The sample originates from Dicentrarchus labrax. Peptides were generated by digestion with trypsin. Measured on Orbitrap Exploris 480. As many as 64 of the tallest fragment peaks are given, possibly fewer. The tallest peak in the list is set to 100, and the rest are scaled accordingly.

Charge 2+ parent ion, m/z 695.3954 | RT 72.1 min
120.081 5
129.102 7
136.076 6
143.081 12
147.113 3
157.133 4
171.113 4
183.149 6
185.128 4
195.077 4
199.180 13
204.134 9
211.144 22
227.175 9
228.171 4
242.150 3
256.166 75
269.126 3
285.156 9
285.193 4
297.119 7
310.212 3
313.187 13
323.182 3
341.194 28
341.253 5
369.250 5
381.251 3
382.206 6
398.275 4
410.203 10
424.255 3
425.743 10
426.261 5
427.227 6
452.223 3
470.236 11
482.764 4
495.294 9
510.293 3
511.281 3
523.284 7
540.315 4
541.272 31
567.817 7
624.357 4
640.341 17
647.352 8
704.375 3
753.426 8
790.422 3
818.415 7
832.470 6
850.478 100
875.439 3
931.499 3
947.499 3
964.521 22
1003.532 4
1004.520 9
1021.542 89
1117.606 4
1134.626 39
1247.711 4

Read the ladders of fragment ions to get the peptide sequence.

Converting the precursor at m/z 695.3954 (2+) to neutral mass gives 1388.776 Da.

Start at 19.018 (water plus a proton) and follow the y series from the C-terminus:
y1 147.113: +128.095 = K
y2 204.134: +57.021 = G
y3 341.194: +137.060 = H
y4 470.236: +129.042 = E
y5 541.272: +71.036 = A
y6 640.341: +99.069 = V
y7 753.426: +113.085 = L/I
y8 850.478: +97.052 = P
y9 964.521: +114.043 = N
y10 1021.542: +57.021 = G
y11 1134.626: +113.084 = L/I
y12 1247.711: +113.085 = L/I
End of the y ladder to MH+: 142.07 = maybe A + A

Start at 1.007 (a proton) and follow the b series from the N-terminus:
b2 143.081: +142.074 = maybe A + A
b3 256.166: +113.085 = L/I
b4 369.250: +113.084 = L/I
b6 540.315: +171.065 = a gap that fits G + N (order open)

Together the steps give <gap 142.074>LLGNPLVAEHGK, with each open stretch written as its mass. Leu and Ile weigh the same, so both are written L.

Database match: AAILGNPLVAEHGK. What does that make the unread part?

The gap of 142.074 is AA, calculated 142.074.
Peptide mass: 1388.778 Da (calculated).

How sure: high
Fragment annotation:
  129.102 y1-H2O
  143.081 b2
  147.113 y1
  157.133 int AI-CO
  171.113 int LG
  183.149 int PL-CO
  185.128 int AI
  199.180 int IL-CO
  204.134 y2
  211.144 int PL
  227.175 int IL
  228.171 a3
  256.166 b3
  269.126 int GNP
  285.156 int LGN
  310.212 int PLV
  323.182 y3-H2O
  341.194 y3
  341.253 a4
  369.250 b4
  381.251 int PLVA
  382.206 int LGNP
  424.255 int NPLV
  425.743 y8++
  452.223 y4-H2O
  470.236 y4
  482.764 y9++
  510.293 int PLVAE
  523.284 b6-NH3
  540.315 b6
  541.272 y5
  567.817 y11++
  624.357 y12++
  640.341 y6
  647.352 int PLVAEH
  753.426 y7
  832.470 y8-H2O
  850.478 y8
  947.499 y9-NH3
  964.521 y9
  1003.532 y10-H2O
  1004.520 y10-NH3
  1021.542 y10
  1117.606 y11-NH3
  1134.626 y11
  1247.711 y12